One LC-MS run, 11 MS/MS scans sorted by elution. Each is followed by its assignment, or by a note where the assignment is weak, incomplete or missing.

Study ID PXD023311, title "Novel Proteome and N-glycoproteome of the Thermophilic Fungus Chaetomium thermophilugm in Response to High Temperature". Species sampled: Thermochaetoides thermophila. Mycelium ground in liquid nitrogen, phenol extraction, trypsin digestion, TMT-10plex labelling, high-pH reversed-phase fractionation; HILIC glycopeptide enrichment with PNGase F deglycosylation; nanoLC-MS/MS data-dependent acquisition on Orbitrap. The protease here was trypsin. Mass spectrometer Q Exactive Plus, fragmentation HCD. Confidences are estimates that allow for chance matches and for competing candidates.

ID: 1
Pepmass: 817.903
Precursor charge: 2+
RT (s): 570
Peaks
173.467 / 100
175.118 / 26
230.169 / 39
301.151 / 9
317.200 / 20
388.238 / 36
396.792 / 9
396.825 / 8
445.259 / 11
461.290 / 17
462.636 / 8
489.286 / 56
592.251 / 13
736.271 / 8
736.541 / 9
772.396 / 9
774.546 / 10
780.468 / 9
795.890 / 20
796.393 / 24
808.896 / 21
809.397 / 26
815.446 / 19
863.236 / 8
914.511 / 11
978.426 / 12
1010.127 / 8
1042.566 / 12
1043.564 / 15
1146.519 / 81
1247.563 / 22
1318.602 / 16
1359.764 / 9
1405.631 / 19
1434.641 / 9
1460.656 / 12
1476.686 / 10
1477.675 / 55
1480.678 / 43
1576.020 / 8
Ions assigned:
- 175.12: y1 +R
- 592.25: y4 +C[Carbamidomethyl]QE
- 978.43: y8
- 1146.52: y10 +PA
- 1247.56: y11 +T
- 1318.60: y12 +A
- 317.20: b1 +[TMT6plex]-S
- 388.24: b2 +A
- 489.29: b3 +T
- 815.45: b7
- 914.51: b8 +V
- 461.29: a3
- 808.90: prec-H2O++
- 230.17: cleaved tag
- 809.40: prec-H2O++ isotope
ID: [TMT6plex]-SATPAGTVQ[Deamidated]C[Carbamidomethyl]QER (prob. 95%)
Calculated monoisotopic mass: 1633.7933 Da; Cleavages seen: 8 of 12; Protein: mRNA export factor GLE2 (GLE2, G0SEA3); Order not fixed by the main ion series: P4-A5, G6-T7, C10-E12

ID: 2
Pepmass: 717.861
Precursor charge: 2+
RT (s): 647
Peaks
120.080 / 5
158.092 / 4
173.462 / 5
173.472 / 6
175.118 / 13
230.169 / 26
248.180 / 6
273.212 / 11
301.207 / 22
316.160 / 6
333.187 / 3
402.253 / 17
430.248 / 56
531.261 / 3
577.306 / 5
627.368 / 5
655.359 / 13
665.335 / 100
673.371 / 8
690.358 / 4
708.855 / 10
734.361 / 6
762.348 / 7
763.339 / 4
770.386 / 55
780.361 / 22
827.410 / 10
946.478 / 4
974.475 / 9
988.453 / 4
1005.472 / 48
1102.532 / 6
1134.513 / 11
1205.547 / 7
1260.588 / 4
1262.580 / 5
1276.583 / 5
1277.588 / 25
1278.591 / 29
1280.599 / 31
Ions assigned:
- 175.12: y1 +R
- 333.19: y3 +GT
- 665.34: y6 +GFQ
- 780.36: y7 +D
- 1005.47: y9 +PQ
- 1134.51: y10 +E
- 301.21: b1 +[TMT6plex]-A
- 430.25: b2 +E
- 655.36: b4 +PQ
- 770.39: b5 +D
- 827.41: b6 +G
- 974.48: b7 +F
- 1102.53: b8 +Q
- 158.09: y1-NH3
- 316.16: y3-NH3
- 762.35: y7-H2O
- 763.34: y7-NH3
- 988.45: y9-NH3
- 273.21: a1
- 402.25: a2
- 627.37: a4
- 946.48: a7
- 708.86: prec-H2O++
- 120.08: imm(F)
- 230.17: cleaved tag
ID: [TMT6plex]-AEPQDGFQGTR (prob. 99%)
Calculated monoisotopic mass: 1433.7102 Da; Cleavages seen: 8 of 10; Protein: NADH-ubiquinone oxidoreductase 49 kDa subunit-like protein (CTHT_0057080, G0SCG0); Order not fixed by the main ion series: P3-Q4, G9-T10

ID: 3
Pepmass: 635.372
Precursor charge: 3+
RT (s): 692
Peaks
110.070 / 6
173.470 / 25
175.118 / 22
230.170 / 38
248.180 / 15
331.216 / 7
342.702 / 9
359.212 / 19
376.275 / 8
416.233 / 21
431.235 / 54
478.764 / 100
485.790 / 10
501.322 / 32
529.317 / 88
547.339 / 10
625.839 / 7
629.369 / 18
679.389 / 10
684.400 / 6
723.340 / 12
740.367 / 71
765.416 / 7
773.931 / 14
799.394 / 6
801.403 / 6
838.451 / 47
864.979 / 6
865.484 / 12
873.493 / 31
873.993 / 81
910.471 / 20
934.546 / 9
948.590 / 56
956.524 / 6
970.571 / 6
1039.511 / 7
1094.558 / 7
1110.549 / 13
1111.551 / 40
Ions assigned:
- 376.28: y1 +K[TMT6plex]
- 547.34: y3 +GN
- 684.40: y4 +H
- 342.70: y4++
- 934.55: y6 +HL
- 970.57: b4
- 485.79: b4++
- 679.39: b7++ +HLH
- 629.37: prec-H2O+++
- 110.07: imm(H)
- 230.17: cleaved tag
ID: [TMT6plex]-K[TMT6plex]FVDHLHGNK[TMT6plex] plus a sodium ion in place of a proton (+21.982 Da), site not determined (prob. 35%)

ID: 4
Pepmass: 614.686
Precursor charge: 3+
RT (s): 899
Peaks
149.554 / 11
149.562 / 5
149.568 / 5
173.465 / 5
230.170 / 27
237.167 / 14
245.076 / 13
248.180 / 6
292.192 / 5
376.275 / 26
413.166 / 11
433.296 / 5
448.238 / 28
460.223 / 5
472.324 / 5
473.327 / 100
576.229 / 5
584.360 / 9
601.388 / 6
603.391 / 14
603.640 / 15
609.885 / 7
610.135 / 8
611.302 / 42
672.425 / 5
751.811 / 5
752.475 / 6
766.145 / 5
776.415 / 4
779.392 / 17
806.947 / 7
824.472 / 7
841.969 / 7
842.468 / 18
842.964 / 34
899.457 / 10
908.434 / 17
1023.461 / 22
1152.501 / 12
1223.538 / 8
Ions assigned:
- 376.28: y1 +K[TMT6plex]
- 824.47: y5
- 460.22: b2 +[TMT6plex]-DD
- 230.17: cleaved tag
ID: [TMT6plex]-DDLSK[TMT6plex]PSYTK[TMT6plex] with an M+1 precursor (prob. 35%)

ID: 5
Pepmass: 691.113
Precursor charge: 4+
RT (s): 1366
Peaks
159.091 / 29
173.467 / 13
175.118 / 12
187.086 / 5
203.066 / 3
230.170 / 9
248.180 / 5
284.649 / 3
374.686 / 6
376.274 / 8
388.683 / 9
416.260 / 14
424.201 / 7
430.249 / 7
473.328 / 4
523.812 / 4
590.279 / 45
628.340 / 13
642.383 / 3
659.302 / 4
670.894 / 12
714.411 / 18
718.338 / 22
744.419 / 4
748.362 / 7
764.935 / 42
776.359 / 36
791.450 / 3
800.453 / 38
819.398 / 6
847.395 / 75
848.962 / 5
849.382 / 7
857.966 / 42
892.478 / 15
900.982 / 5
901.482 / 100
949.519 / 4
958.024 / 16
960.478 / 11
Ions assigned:
- 175.12: y1 +R
- 416.26: y3 +QI
- 628.34: y5 +PD
- 642.38: y9++
- 670.89: y10++ +G
- 714.41: y11++ +S
- 764.94: y12++ +T
- 800.45: y13++ +A
- 857.97: y14++ +N[Deamidated]
- 901.48: y15++ +S
- 958.02: y16++ +I
- 430.25: b2 +[TMT6plex]-EA
- 590.28: b3 +C[Carbamidomethyl]
- 776.36: b4 +W
- 847.40: b5 +A
- 960.48: b6 +I
- 791.45: y13-H2O++
- 848.96: y14-H2O++
- 892.48: y15-H2O++
- 949.52: y16-NH3++
- 748.36: a4
- 819.40: a5
- 203.07: int(SN[Deamidated])
- 159.09: imm(W)
- 230.17: cleaved tag
ID: [TMT6plex]-EAC[Carbamidomethyl]WAISN[Deamidated]ATSGGLQK[TMT6plex]PDQIR (prob. 98%)
Calculated monoisotopic mass: 2760.4271 Da; Cleavages seen: 14 of 20; Protein: Importin subunit alpha (CTHT_0052900, G0SDT2); Order not fixed by the main ion series: E1-A2, G13-K16, P17-D18, Q19-I20

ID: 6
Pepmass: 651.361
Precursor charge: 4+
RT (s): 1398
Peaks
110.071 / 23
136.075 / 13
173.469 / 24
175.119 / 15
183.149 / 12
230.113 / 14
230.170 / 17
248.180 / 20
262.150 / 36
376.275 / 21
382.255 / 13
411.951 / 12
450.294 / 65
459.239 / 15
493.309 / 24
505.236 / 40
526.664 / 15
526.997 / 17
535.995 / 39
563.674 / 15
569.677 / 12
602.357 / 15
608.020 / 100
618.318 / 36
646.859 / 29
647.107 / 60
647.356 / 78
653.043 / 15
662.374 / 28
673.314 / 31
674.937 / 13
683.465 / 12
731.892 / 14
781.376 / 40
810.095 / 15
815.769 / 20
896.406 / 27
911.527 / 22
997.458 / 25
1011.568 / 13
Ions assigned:
- 175.12: y1 +R
- 262.15: y2 +S
- 505.24: y4 +NE
- 618.32: y5 +L
- 781.38: y6 +Y
- 896.41: y7 +D
- 997.46: y8 +T
- 382.26: b4++
- 411.95: b6+++ +LK[TMT6plex]
- 674.94: b7++ +D
- 450.29: b7+++
- 493.31: b8+++ +E
- 536.00: b9+++ +Q
- 569.68: b10+++ +T
- 911.53: b11++ +D
- 608.02: b11+++
- 662.37: b12+++ +Y
- 646.86: prec-H2O++++
- 647.11: prec-NH3++++
- 230.11: int(QT)
- 110.07: imm(H)
- 136.08: imm(Y)
- 230.17: cleaved tag
- 647.36: prec-NH3++++ isotope
ID: [TMT6plex]-IILH[Carbamidomethyl]LK[TMT6plex]DEQTDYLNESR (prob. 70%)

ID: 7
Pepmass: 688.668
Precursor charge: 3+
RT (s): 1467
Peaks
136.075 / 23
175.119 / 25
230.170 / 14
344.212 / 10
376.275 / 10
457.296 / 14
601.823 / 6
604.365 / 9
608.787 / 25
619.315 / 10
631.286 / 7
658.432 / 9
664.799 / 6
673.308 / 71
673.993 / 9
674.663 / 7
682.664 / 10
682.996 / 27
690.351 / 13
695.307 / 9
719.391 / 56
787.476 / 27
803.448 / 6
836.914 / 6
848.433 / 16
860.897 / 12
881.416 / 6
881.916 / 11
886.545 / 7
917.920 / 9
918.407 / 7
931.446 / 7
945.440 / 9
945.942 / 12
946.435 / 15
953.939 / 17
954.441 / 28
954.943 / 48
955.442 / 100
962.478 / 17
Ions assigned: none
ID: no peptide assigned

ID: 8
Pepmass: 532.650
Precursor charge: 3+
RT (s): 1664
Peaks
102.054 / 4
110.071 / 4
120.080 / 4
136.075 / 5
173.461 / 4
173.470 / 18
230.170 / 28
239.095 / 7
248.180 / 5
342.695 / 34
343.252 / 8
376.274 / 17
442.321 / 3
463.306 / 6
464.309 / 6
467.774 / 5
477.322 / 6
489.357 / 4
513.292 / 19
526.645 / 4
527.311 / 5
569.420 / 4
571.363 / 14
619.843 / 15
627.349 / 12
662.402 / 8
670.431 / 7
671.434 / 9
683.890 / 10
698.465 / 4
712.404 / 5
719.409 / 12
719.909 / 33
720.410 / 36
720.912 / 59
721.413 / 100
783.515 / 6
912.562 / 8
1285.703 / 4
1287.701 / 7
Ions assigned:
- 376.27: y1 +K[TMT6plex]
- 463.31: y2 +S
- 662.40: y4 +AQ
- 513.29: y7++ +VLE[Cation:Na]
- 627.35: y9++ +VE
- 343.25: b1 +[TMT6plex]-L
- 442.32: b2 +V
- 571.36: b3 +E
- 670.43: b4 +V
- 783.52: b5 +L
- 526.65: prec-H2O+++
- 102.05: imm(E)
- 230.17: cleaved tag
ID: [TMT6plex]-LVEVLEAQSK[TMT6plex] and a sodium ion in place of a proton (+21.982 Da), position not fixed by the fragments (prob. 90%)
Protein: DUF1237 domain-containing protein (CTHT_0034030, G0S635)

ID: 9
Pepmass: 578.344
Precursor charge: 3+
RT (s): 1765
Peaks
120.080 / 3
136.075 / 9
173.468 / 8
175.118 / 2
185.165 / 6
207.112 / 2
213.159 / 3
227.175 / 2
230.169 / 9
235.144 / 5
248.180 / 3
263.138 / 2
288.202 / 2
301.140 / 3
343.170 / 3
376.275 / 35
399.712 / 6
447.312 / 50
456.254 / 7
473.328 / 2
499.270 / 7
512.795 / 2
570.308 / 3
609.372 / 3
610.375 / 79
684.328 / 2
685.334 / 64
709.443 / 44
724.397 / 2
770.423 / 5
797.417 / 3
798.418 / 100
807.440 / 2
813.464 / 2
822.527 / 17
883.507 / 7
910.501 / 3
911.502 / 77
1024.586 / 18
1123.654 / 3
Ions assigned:
- 376.28: y1 +K[TMT6plex]
- 447.31: y2 +A
- 610.38: y3 +Y
- 709.44: y4 +V
- 822.53: y5 +I
- 499.27: b3 +[TMT6plex]-GPD
- 570.31: b4 +A
- 685.33: b5 +D
- 798.42: b6 +L
- 911.50: b7 +I
- 1024.59: b8 +I
- 1123.65: b9 +V
- 609.37: y9-NH3++
- 770.42: a6
- 883.51: a7
- 185.17: int(IV-CO)
- 213.16: int(IV)
- 227.18: int(LI)
- 235.14: int(VY-CO)
- 263.14: int(VY)
- 136.08: imm(Y)
- 230.17: cleaved tag
ID: [TMT6plex]-GPDADLIIVYAK[TMT6plex] (prob. 99%)
Calculated monoisotopic mass: 1732.0177 Da; Cleavages seen: 9 of 11; Protein: Isovaleryl-CoA dehydrogenase-like protein (CTHT_0013310, G0S1E5); Order not fixed by the main ion series: G1-D3

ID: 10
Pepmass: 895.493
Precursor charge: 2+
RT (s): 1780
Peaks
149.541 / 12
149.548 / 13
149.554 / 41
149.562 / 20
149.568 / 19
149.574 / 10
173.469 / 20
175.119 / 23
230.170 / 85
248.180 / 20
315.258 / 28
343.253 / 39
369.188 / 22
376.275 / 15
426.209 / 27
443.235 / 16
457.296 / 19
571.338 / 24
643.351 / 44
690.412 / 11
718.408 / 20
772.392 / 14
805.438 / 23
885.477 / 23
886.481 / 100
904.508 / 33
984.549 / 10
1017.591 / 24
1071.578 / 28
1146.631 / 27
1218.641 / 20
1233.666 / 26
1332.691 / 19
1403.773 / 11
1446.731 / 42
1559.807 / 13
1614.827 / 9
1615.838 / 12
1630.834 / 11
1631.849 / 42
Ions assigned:
- 175.12: y1 +R
- 443.24: y4 +GPN
- 643.35: y6 +SI
- 772.39: y7 +E
- 885.48: y8 +L
- 984.55: y9 +V
- 1071.58: y10 +S
- 1218.64: y11 +F
- 1332.69: y12 +N
- 1446.73: y13 +N
- 343.25: b1 +[TMT6plex]-L
- 457.30: b2 +N
- 571.34: b3 +N
- 718.41: b4 +F
- 805.44: b5 +S
- 904.51: b6 +V
- 1017.59: b7 +L
- 1146.63: b8 +E
- 1233.67: b9 +S
- 1403.77: b11 +IG
- 369.19: y3-NH3
- 426.21: y4-NH3
- 315.26: a1
- 690.41: a4
- 886.48: prec-NH3++
- 230.17: cleaved tag
ID: [TMT6plex]-LNNFSVLESIGPNR with an M+1 precursor (prob. 99%)
Calculated monoisotopic mass: 1787.9733 Da; Cleavages seen: 12 of 13; Protein: Putative suppressor of profilin protein (CTHT_0036620, G0S7K3); Order not fixed by the main ion series: P12-N13

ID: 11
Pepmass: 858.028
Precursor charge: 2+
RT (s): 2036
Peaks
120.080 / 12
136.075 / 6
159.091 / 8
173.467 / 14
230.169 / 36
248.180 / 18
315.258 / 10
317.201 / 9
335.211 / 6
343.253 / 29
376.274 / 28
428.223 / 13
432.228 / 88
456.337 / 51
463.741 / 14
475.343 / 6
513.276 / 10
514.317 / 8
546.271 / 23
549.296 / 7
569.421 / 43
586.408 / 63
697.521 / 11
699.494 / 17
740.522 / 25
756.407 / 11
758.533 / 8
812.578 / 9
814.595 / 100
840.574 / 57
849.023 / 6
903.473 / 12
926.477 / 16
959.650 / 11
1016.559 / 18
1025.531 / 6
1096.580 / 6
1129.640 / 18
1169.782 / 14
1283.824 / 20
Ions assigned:
- 376.27: y1 +K[TMT6plex]
- 586.41: y3 +PL
- 699.49: y4 +L
- 812.58: y5 +L
- 959.65: y6 +F
- 1169.78: y8 +PI
- 1283.82: y9 +N
- 317.20: b1 +[TMT6plex]-S
- 432.23: b2 +N[Deamidated]
- 546.27: b3 +N
- 756.41: b5 +PI
- 903.47: b6 +F
- 1016.56: b7 +L
- 1129.64: b8 +L
- 849.02: prec-H2O++
- 120.08: imm(F)
- 230.17: cleaved tag
ID: [TMT6plex]-SN[Deamidated]NPIFLLPLK[TMT6plex] (prob. 99%)
Calculated monoisotopic mass: 1714.0435 Da; Cleavages seen: 8 of 10; Protein: Probable Xaa-Pro aminopeptidase P (CTHT_0022480, G0S4E0); Order not fixed by the main ion series: P4-I5, P9-L10